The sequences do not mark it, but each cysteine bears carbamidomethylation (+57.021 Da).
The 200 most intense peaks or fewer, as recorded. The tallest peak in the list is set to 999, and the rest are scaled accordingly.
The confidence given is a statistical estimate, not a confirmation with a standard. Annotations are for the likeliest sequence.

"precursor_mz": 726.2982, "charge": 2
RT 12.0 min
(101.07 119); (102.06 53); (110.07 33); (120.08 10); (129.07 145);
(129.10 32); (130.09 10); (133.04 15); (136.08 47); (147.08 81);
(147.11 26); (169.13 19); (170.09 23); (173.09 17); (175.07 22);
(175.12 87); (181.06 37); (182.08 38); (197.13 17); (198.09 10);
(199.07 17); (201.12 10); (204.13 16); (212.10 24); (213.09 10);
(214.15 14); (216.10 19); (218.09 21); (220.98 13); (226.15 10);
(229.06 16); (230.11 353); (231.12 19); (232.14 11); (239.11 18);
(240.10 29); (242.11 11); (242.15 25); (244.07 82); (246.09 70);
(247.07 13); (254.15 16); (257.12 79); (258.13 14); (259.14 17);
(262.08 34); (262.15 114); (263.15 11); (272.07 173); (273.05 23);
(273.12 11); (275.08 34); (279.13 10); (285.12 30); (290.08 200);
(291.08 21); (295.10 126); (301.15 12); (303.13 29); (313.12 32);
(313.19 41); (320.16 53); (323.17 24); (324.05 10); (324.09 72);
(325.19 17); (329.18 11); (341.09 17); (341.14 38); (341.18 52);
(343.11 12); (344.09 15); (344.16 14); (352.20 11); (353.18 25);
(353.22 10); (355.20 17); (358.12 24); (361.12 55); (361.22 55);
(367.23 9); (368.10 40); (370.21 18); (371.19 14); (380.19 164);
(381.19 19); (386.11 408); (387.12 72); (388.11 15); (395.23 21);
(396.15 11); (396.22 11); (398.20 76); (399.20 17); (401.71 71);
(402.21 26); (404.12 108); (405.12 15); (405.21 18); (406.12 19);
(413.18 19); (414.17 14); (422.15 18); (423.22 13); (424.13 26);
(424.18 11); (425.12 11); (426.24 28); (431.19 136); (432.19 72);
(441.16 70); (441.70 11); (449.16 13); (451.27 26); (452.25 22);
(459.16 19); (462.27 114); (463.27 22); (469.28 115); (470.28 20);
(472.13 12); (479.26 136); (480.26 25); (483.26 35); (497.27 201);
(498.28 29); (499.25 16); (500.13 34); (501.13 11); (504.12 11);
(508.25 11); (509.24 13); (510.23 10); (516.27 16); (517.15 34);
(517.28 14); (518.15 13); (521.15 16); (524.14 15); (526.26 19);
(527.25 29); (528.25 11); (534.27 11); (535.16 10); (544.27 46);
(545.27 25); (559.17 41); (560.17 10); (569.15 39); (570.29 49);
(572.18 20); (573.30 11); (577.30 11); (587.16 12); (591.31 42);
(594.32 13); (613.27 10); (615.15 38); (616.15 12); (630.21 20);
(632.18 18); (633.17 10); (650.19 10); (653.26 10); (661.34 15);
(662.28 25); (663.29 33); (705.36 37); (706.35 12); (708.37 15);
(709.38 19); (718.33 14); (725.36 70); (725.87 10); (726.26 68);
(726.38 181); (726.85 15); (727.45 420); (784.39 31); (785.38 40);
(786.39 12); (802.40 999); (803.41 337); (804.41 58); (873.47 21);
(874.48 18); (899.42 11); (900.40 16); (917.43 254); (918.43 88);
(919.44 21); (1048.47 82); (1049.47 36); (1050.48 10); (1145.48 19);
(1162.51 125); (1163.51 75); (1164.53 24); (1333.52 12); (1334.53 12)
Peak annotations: 102.06 (a1); 133.04 (immonium C(cam)); 175.12 (y1); 201.12 (int. TV); 212.10 (int. PN); 213.09 (int. DP); 218.09 (int. NM-CO); 246.09 (int. NM); 247.07 (int. MD); 262.08 (a2); 262.15 (y2); 263.15 (y2 isotope); 272.07 (b2-H2O); 275.08 (int. CN); 290.08 (b2); 291.08 (b2 isotope); 341.14 (int. PNE); 353.18 (y6++); 361.12 (int. NMD); 361.22 (y3); 386.11 (b3-H2O); 387.12 (b3-H2O isotope); 401.71 (y7++); 402.21 (y7++ isotope); 404.12 (b3); 405.12 (b3 isotope); 406.12 (int. CNM); 462.27 (y4); 463.27 (y4 isotope); 517.15 (b4-H2O); 521.15 (int. CNMD); 535.16 (b4); 573.30 (y5-H2O); 591.31 (y5); 632.18 (b5-H2O); 633.17 (b5-NH3); 650.19 (b5); 653.26 (y11-NH3++); 705.36 (y6); 784.39 (y7-H2O); 785.38 (y7-NH3); 786.39 (y7-NH3 isotope); 802.40 (y7); 803.41 (y7 isotope); 804.41 (y7 2nd isotope); 899.42 (y8-H2O); 900.40 (y8-NH3); 917.43 (y8); 918.43 (y8 isotope); 919.44 (y8 2nd isotope); 1048.47 (y9); 1049.47 (y9 isotope); 1050.48 (y9 2nd isotope); 1145.48 (y10-NH3); 1162.51 (y10); 1163.51 (y10 isotope)
Sequence: ECNMDPNETVSR
Reliability: secure, 99%
Elemental formula: C55H90N18O24S2
Monoisotopic mass: 1450.5817 Da
Precursor error: +0.1 ppm
Matched intensity: 45%
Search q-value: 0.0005
Residues whose order the peaks leave open: E1-C2

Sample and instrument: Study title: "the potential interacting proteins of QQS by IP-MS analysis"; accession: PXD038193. This one is from Arabidopsis thaliana. The sample: material: anthers; time: flower stage 12-15; genotype: QQS overexpression (35S:QQS-Flag); extract: anti-FLAG immunoprecipitation. The digest was prepared with trypsin. Measured on LTQ (HCD).